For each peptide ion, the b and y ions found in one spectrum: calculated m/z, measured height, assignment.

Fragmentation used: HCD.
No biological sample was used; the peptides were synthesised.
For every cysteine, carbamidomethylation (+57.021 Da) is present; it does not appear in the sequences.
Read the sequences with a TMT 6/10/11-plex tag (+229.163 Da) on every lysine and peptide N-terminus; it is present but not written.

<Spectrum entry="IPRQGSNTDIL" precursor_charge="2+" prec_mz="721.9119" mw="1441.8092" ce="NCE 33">
<moz>245.186 343.254 599.823 656.365 1100.569 1198.638</moz>
<ab>2.3 20.5 100.0 15.9 11.4 2.3</ab>
<ann>"y_2" "b_1" "b_9(2+)" "b_10(2+)" "y_10" "b_9"</ann>
</Spectrum>

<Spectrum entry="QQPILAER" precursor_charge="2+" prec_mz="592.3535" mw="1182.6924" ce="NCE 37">
<moz>175.119 304.162 358.229 375.199 486.287 488.283 583.340 601.367 696.424 698.420 809.508 826.478 880.545 1009.588</moz>
<ab>100.0 6.0 60.0 7.0 95.0 9.0 17.0 5.0 54.0 63.0 38.0 35.0 28.0 33.0</ab>
<ann>"y_1" "y_2" "b_1" "y_3" "b_2" "y_4" "b_3" "y_5" "b_4" "y_6" "b_5" "y_7" "b_6" "b_7"</ann>
</Spectrum>

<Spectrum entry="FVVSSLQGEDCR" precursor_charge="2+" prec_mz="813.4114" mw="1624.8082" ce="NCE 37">
<moz>175.119 335.150 377.239 450.177 476.307 575.375 579.219 636.241 662.407 749.440 764.299 862.524 877.383 964.415 990.582 1047.604 1051.447 1150.516 1176.646 1249.584 1291.673</moz>
<ab>14.0 100.0 48.0 8.0 40.0 23.0 1.0 7.0 14.0 19.0 4.0 8.0 5.0 6.0 7.0 3.0 18.0 18.0 3.0 15.0 8.0</ab>
<ann>"y_1" "y_2" "b_1" "y_3" "b_2" "b_3" "y_4" "y_5" "b_4" "b_5" "y_6" "b_6" "y_7" "y_8" "b_7" "b_8" "y_9" "y_10" "b_9" "y_11" "b_10"</ann>
</Spectrum>

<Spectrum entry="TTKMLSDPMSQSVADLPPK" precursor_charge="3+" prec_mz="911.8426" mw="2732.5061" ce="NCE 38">
<moz>237.168 285.694 331.218 376.276 395.265 432.266 460.786 473.328 517.328 560.844 570.381 618.357 666.883 683.465 732.404 775.920 789.523 839.949 869.529 883.465 907.482 920.564 1026.031 1033.648 1082.573 1120.680 1235.707</moz>
<ab>3.0 4.0 7.0 100.0 5.0 3.0 10.0 58.0 6.0 8.0 51.0 80.0 6.0 7.0 5.0 3.0 9.0 2.0 4.0 2.0 2.0 7.0 2.0 4.0 4.0 3.0 16.0</ab>
<ann>"y_2(2+)" "y_3(2+)" "b_1" "y_1" "b_3(2+)" "b_2" "b_4(2+)" "y_2" "b_5(2+)" "b_6(2+)" "y_3" "b_7(2+)" "b_8(2+)" "y_4" "b_9(2+)" "b_10(2+)" "b_3" "b_11(2+)" "y_6" "b_12(2+)" "y_15(2+)" "b_4" "b_15(2+)" "b_5" "b_16(2+)" "b_6" "b_7"</ann>
</Spectrum>

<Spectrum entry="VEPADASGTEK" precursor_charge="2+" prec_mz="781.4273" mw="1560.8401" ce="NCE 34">
<moz>329.239 376.276 458.281 505.318 552.790 555.334 606.366 626.371 663.387 741.398 750.419 812.435 821.457 899.467 936.484 1007.521 1104.573 1186.579 1233.616</moz>
<ab>47.0 29.0 100.0 10.0 2.0 4.0 6.0 6.0 10.0 61.0 18.0 5.0 59.0 5.0 11.0 5.0 58.0 8.0 17.0</ab>
<ann>"b_1" "y_1" "b_2" "y_2" "y_9(2+)" "b_3" "y_3" "b_4" "y_4" "b_5" "y_5" "b_6" "y_6" "b_7" "y_7" "y_8" "y_9" "b_10" "y_10"</ann>
</Spectrum>

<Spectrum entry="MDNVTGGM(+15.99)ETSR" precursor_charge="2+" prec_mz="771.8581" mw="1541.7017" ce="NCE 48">
<moz>175.119 262.151 361.211 363.199 476.238 492.241 590.281 689.349 847.418 904.440</moz>
<ab>78.0 33.0 26.0 37.0 100.0 17.0 75.0 35.0 10.0 23.0</ab>
<ann>"y_1" "y_2" "b_1" "y_3" "b_2" "y_4" "b_3" "b_4" "b_6" "b_7"</ann>
</Spectrum>

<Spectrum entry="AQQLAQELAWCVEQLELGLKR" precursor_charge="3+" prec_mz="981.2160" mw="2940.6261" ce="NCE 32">
<moz>175.119 301.207 351.745 408.287 429.266 529.350 557.324 593.379 657.901 670.409 702.482 707.435 741.446 787.450 815.566 869.504 880.490 916.009 944.609 972.551 998.547 1037.072 1057.693 1101.101 1111.631 1136.620 1182.668 1185.752 1193.162 1257.191 1314.794 1368.747 1384.265 1413.863 1528.778 1573.893 1759.973 1831.010</moz>
<ab>27.3 27.3 9.1 36.4 27.3 18.2 54.5 27.3 18.2 63.6 36.4 18.2 72.7 27.3 36.4 45.5 45.5 27.3 45.5 27.3 81.8 18.2 36.4 18.2 63.6 27.3 100.0 27.3 18.2 9.1 54.5 18.2 18.2 36.4 9.1 36.4 18.2 18.2</ab>
<ann>"y_1" "b_1" "y_4(2+)" "y_5(2+)" "b_2" "y_7(2+)" "b_3" "y_8(2+)" "y_9(2+)" "b_4" "y_4" "y_10(2+)" "b_5" "y_11(2+)" "y_5" "b_6" "y_12(2+)" "y_13(2+)" "y_6" "y_14(2+)" "b_7" "y_15(2+)" "y_7" "y_16(2+)" "b_8" "y_17(2+)" "b_9" "y_8" "y_18(2+)" "y_19(2+)" "y_9" "b_10" "b_20(2+)" "y_10" "b_11" "y_11" "y_12" "y_13"</ann>
</Spectrum>